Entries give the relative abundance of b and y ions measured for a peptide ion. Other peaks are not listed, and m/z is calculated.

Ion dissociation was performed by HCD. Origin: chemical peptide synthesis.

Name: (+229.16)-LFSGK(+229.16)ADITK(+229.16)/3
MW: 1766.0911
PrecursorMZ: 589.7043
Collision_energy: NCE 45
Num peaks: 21
343.25 100 b1
376.28 73 y1
477.32 63 y2
490.32 41 b2
496.32 9 b5++
531.84 5 b6++
567.37 3 y6++
577.35 23 b3
589.35 70 b7++
590.41 67 y3
595.88 9 y7++
634.38 16 b4
639.40 12 y8++
645.89 4 b8++
696.42 3 b9++
705.43 31 y4
712.93 14 y9++
776.47 32 y5
1177.70 10 b7
1277.78 3 y8
1424.85 3 y9

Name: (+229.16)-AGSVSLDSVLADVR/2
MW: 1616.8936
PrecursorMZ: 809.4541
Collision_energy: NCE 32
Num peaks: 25
175.12 11 y1
274.19 100 y2
301.21 8 b1
358.23 3 b2
389.21 2 y3
445.26 6 b3
460.25 2 y4
544.33 8 b4
573.34 2 y5
631.36 5 b5
744.45 4 b6
759.44 21 y7
859.47 24 b7
874.46 3 y8
946.50 6 b8
987.55 2 y9
1045.57 10 b9
1074.58 7 y10
1158.66 7 b10
1173.65 3 y11
1229.69 5 b11
1260.68 2 y12
1317.70 7 y13
1344.72 51 b12
1443.79 3 b13

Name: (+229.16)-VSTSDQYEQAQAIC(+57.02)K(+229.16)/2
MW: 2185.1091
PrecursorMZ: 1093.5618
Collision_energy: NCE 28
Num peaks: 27
329.24 46 b1
376.28 34 y1
416.27 17 b2
517.32 16 b3
536.31 75 y2
604.35 14 b4
649.39 36 y3
670.35 2 y9++
719.38 100 b5
720.43 41 y4
847.44 22 b6
848.49 27 y5
919.52 29 y6
1010.50 19 b7
1047.58 24 y7
1139.54 23 b8
1176.62 19 y8
1267.60 12 b9
1338.64 10 b10
1339.69 13 y9
1466.70 9 b11
1467.75 23 y10
1537.73 8 b12
1582.77 2 y11
1650.82 5 b13
1770.85 2 y13
1857.89 3 y14

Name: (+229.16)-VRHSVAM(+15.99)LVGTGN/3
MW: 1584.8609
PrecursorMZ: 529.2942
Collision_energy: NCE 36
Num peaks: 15
133.06 34 y1
190.08 19 y2
291.13 4 y3
348.15 3 y4
355.22 2 b4++
404.75 4 b5++
440.27 23 b6++
513.79 100 b7++
570.33 67 b8++
619.87 26 b9++
648.38 23 b10++
698.90 5 b11++
879.54 1 b6
1026.57 1 b7
1139.66 1 b8

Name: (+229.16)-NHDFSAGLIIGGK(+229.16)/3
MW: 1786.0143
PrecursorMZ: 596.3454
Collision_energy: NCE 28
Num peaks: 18
298.65 2 b3++
302.21 4 y4++
372.19 4 b4++
376.28 4 y1
415.70 5 b5++
433.30 16 y2
451.22 6 b6++
479.73 100 b7++
490.32 74 y3
536.27 62 b8++
592.82 19 b9++
603.40 45 y4
649.36 2 b10++
716.49 8 y5
743.37 1 b4
958.46 5 b7
1071.54 7 b8
1184.63 3 b9

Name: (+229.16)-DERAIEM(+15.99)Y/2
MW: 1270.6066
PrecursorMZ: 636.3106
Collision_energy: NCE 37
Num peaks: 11
182.08 40 y1
329.12 11 y2
345.20 73 b1
351.19 20 b4++
407.73 21 b5++
472.26 100 b6++
474.24 21 b2
545.77 12 b7++
701.38 11 b4
814.46 7 b5
943.50 20 b6

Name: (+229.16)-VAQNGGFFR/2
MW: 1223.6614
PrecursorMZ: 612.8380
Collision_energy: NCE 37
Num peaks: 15
175.12 100 y1
322.19 10 y2
329.24 62 b1
400.28 34 b2
526.28 3 y4
528.33 27 b3
583.30 12 y5
642.38 16 b4
697.34 15 y6
699.40 14 b5
756.42 68 b6
825.40 14 y7
896.44 75 y8
903.49 36 b7
1050.56 21 b8

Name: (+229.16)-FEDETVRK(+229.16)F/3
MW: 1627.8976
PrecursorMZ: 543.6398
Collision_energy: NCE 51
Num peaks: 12
166.09 4 y1
377.24 31 b1
389.76 2 y4++
440.28 2 y5++
504.81 3 y6++
506.28 37 b2
523.34 23 y2
621.31 100 b3
679.45 7 y3
750.35 30 b4
851.40 9 b5
950.47 3 b6

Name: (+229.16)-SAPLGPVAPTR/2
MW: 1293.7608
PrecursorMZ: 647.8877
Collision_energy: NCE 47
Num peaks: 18
175.12 58 y1
276.17 3 y2
317.20 100 b1
373.22 23 y3
388.24 74 b2
444.26 13 y4
485.29 8 b3
543.32 2 y5
598.38 14 b4
640.38 7 y6
655.40 55 b5
697.40 11 y7
752.45 2 b6
810.48 4 y8
851.52 4 b7
907.54 14 y9
922.56 2 b8
978.57 5 y10

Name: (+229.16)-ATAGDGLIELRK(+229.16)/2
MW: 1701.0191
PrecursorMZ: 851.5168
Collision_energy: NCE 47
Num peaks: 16
301.21 100 b1
376.28 90 y1
402.26 55 b2
473.29 18 b3
529.35 6 y7++
530.31 15 b4
532.38 9 y2
645.34 52 b5
645.46 36 y3
702.36 48 b6
774.50 3 y4
815.45 28 b7
887.59 4 y5
928.53 8 b8
1057.69 31 y7
1229.74 2 y9

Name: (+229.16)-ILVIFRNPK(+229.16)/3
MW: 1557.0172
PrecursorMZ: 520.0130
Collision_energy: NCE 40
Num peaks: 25
237.17 16 y2++
294.19 1 y3++
343.25 44 b1
372.24 4 y4++
376.28 47 y1
445.77 5 y5++
456.34 63 b2
473.33 100 y2
486.33 28 b6++
502.32 7 y6++
543.36 15 b7++
551.85 12 y7++
555.41 98 b3
587.37 33 y3
591.88 2 b8++
608.39 34 y8++
668.49 59 b4
743.47 5 y4
815.56 15 b5
890.54 6 y5
971.66 2 b6
1003.62 7 y6
1085.70 3 b7
1102.69 5 y7
1215.78 5 y8